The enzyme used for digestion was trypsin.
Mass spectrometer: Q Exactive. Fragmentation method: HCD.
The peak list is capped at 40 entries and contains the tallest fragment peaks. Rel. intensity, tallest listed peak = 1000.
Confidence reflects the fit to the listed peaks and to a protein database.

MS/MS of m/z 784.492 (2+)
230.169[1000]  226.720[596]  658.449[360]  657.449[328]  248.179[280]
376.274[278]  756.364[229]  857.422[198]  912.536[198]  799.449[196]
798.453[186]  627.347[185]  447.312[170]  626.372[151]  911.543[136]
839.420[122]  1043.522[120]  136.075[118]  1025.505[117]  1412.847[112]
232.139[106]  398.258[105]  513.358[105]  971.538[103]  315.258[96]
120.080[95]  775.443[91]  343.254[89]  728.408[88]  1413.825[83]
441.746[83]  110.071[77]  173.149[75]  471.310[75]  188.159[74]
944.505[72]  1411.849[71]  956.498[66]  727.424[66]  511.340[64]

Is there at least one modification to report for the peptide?
Yes, this peptide carries a TMT 6/10/11-plex tag on the N-terminus and a TMT 6/10/11-plex tag on K11.

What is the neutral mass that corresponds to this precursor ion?
The neutral mass is 1566.969 Da, from (m/z − 1.00728) × 2.

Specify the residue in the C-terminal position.
Residue: lysine (K).

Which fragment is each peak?
376.274: y1; 447.312: y2; 657.449: y4; 398.258: b2; 511.340: b3; 626.372: b4; 727.424: b5; 798.453: b6; 911.543: b7; 230.169: intact tag

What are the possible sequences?
[+229.1629]-PALDTALPIAK[+229.1629]
Match confidence: secure, 99%

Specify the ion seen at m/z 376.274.
The ion y1 accounts for m/z 376.274: the last residue (K), charge 1+.

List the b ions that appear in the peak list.
b2, b3, b4, b5, b6 and b7.

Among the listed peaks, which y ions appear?
y1, y2 and y4.